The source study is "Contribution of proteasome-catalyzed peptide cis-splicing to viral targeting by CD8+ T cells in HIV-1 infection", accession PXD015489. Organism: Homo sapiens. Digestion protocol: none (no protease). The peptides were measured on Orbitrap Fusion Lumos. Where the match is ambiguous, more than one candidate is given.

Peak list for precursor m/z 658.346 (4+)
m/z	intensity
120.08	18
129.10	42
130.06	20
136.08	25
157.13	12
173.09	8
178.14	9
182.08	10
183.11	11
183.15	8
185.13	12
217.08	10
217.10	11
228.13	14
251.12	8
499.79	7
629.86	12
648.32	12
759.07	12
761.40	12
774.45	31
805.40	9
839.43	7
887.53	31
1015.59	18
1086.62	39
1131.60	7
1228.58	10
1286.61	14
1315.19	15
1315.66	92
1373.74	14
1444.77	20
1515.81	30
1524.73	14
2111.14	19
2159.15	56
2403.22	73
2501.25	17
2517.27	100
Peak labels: 774.45: y6, 887.53: y7 +I, 1015.59: y8 +Q, 1086.62: y9 +A, 629.86: y11++ +TA, 1373.74: y12 +D, 1444.77: y13 +A, 1515.81: y14 +A, 2159.15: y19, 2403.22: y21 +ED, 2517.27: y22 +N, 228.13: b2 +LN, 499.79: y8-NH3++, 173.09: TA internal, 217.08: DT internal
First choice: LNEDLRSWTAADTAAQITQRKLE
How sure: firm
Close rivals: n/a
Formula: C112H184N34O39
Cleavages seen: 11 of 22
From protein: HLA class I histocompatibility antigen, C alpha chain (HLA-C, P10321)
Position in protein: 150-172
Precursor neutral mass: 2629.355 Da
Residues the ladder does not order: E3-D4, L5-T9, T13-A14, T18-E23